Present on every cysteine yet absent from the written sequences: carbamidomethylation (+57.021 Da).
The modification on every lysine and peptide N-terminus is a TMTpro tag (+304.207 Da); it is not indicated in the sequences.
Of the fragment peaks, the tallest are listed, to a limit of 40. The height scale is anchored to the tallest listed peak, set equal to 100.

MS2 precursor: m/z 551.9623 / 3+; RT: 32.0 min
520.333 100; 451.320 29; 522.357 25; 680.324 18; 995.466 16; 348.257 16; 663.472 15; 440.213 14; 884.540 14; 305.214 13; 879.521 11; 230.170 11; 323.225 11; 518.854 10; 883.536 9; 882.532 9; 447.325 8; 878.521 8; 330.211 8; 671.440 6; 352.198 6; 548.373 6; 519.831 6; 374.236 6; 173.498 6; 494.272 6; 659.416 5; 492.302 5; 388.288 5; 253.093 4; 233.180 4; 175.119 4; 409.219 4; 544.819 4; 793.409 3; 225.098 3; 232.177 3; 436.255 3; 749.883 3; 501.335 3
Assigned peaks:
451.32 → y1
522.36 → y2
659.42 → y3
330.21 → y3 2+
436.26 → b1
680.32 → b3
793.41 → b4
995.47 → b6
305.21 → whole tag
Interpretation: MDEISDHAK
Confidence in the match: 99%
Close rivals: none in contention
Molecular formula: C58[13C]14H118N14[15N]4O23S
Share of listed intensity explained: 27%
Residues whose order the peaks leave open: D2-E3, S5-D6

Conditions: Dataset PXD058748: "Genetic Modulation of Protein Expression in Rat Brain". Material from Rattus norvegicus was analysed. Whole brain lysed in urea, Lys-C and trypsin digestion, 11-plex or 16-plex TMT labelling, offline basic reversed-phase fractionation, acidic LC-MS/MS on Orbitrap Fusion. The sample: material: whole brain. Digestion of the proteins employed trypsin. Spectra were recorded on Orbitrap Fusion using HCD fragmentation.